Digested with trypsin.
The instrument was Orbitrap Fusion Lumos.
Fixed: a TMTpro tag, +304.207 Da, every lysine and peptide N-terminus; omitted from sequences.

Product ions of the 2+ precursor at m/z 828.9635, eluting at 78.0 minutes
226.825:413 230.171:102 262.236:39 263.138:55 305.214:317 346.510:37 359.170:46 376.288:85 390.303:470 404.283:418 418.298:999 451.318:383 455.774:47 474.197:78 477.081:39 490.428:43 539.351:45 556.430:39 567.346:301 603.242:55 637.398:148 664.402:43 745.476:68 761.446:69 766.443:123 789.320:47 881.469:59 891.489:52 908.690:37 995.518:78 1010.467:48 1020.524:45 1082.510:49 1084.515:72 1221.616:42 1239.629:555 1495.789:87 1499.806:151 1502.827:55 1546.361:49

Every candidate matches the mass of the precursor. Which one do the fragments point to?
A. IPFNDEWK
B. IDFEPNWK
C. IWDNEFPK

A, sequence IPFNDEWK. Match counts for b and y ions: 9 for A, 5 for B and 3 for C.

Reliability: almost certain, 99%
Explained peaks: b1 (418.30), y7 (1239.63), a1 (390.30), y1 (451.32), cleaved tag (305.21), y2 (637.40), y3 (766.44), y5 (995.52), internal PFND (474.20), y4 (881.47), internal PFNDE (603.24), b5 (891.49), internal PFNDEW (789.32), internal PFN (359.17), b6 (1020.52), y7-18 (1221.62)